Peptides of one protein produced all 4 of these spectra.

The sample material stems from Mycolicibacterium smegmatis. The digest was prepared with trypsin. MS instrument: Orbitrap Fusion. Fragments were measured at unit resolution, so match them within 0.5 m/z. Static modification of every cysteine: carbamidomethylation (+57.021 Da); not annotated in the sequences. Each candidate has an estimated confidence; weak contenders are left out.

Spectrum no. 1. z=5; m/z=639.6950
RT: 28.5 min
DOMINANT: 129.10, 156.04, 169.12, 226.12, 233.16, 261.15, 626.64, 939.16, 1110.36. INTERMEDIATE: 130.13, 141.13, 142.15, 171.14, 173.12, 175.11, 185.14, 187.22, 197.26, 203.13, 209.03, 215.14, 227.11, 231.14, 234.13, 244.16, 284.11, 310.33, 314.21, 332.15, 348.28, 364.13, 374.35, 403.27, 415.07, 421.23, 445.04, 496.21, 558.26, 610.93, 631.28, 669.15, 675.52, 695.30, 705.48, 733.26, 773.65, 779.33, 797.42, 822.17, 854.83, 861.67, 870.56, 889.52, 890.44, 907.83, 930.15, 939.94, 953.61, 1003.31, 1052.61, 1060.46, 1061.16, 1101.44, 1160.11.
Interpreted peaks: y1+ +H at 156.04 | y2+ +A at 227.11 | y3+ +H at 364.13 | y4+ +G at 421.23 | y5+ +H at 558.26 | y6+ +H at 695.30 | y6++ at 348.28 | y8+ +GH at 889.52 | y11++ +HGH at 610.93 | y12++ +E at 675.52 | y15++ +DED at 854.83 | y17++ +PA at 939.16 | y17+++ at 626.64 | y19++ +DK at 1060.46 | b2+ +M[Oxidation]I at 261.15 | b3+ +L at 374.35 | b6+ +TTE at 705.48 | a2+ at 233.16 | y14++ or y22+++ at 797.42
Rank 1: M[Oxidation]ILTTETAVVDKPADEDEHGHGHHHGHAH
Match confidence: confident, 99%

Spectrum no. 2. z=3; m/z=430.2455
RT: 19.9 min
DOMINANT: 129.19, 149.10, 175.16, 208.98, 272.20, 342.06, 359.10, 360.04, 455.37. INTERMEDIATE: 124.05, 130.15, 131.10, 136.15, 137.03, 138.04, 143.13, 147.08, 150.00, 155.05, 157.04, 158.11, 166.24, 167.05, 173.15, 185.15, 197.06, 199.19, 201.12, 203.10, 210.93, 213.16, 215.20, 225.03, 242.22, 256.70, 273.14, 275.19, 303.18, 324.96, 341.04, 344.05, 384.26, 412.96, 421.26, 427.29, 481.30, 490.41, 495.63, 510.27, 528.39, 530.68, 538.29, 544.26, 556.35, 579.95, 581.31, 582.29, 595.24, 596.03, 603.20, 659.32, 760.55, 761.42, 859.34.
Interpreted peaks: y1+ +R at 175.16 | y2+ +K at 303.18 | y4+ +LK at 544.26 | y5+ +D at 659.32 | y6+ +T at 760.55 | y11++ at 595.24 | a2+ at 129.19 | b2+ or y1-H2O+ at 157.04 | y6+ isotope at 761.42
Rank 1: VGAATETDLKKR
Match confidence: confident, 99%

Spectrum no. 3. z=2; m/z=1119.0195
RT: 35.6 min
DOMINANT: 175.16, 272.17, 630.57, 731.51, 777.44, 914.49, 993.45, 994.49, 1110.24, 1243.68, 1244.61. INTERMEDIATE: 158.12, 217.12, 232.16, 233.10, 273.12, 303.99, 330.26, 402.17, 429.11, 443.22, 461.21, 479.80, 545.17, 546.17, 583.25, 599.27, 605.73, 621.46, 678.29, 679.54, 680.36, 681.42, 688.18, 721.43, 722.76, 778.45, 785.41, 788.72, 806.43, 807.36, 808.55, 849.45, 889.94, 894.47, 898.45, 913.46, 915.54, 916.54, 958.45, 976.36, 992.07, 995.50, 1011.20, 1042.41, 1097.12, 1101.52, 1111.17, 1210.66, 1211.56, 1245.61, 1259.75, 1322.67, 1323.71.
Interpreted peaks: y1+ +R at 175.16 | y2+ +E at 303.99 | y4+ +LQ at 545.17 | y7+ +REK at 958.45 | y9+ +WD at 1259.75 | y9++ at 630.57 | y10++ +D at 688.18 | y11++ +S at 731.51 | y14++ +TTD at 889.94 | y16++ +IE at 1011.20 | b2+ +SE at 217.12 | b3+ +I at 330.26 | y1-NH3+ at 158.12 | y6-NH3+ at 785.41 | y9-H2O++ at 621.46 | precursor-H2O++ at 1110.24
Rank 1: SEIETTDSDWDREKLQER
Match confidence: confident, 99%

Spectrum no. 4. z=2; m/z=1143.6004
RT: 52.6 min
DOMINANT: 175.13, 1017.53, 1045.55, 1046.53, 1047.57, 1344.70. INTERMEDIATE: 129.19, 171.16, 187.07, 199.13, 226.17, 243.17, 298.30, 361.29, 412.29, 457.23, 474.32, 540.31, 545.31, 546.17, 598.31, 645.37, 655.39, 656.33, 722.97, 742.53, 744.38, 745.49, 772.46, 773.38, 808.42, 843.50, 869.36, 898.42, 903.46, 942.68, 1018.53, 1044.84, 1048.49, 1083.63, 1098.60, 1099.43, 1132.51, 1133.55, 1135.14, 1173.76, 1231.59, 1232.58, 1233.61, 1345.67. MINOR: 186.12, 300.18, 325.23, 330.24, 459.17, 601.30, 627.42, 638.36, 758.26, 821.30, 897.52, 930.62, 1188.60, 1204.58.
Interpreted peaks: y1+ +R at 175.13 | y3+ +AD at 361.29 | y4+ +I at 474.32 | y5+ +A at 545.31 | y7+ +AE at 745.49 | y9+ +GT at 903.46 | y11+ +GG at 1017.53 | y12+ +D at 1132.51 | y13+ +V at 1231.59 | y14+ +I at 1344.70 | y21++ at 1044.84 | b2+ +VV at 199.13 | b3+ +V at 298.30 | b4+ +N at 412.29 | b5+ +K at 540.31 | b6+ +D at 655.39 | b7+ +S at 742.53 | b8+ +T at 843.50 | b9+ +V at 942.68 | y4-NH3+ at 457.23 | b6-NH3+ at 638.36 | a2+ at 171.16 | a6+ at 627.42 | y11+ isotope at 1018.53 | y12+ isotope at 1133.55 | y13+ isotope at 1232.58 | y14+ isotope at 1345.67
Rank 1: VVVNKDSTVIVDGGGTAEAIADR
Match confidence: confident, 99%

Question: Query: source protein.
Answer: Chaperonin GroEL 1 (groEL1, A0QSS4).

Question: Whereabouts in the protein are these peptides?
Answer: VVVNKDSTVIVDGGGTAEAIADR (321-343), SEIETTDSDWDREKLQER (349-366), VGAATETDLKKR (379-390), MILTTETAVVDKPADEDEHGHGHHHGHAH (512-540).

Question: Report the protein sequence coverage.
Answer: The covered part amounts to 82 of 540 residues (15%).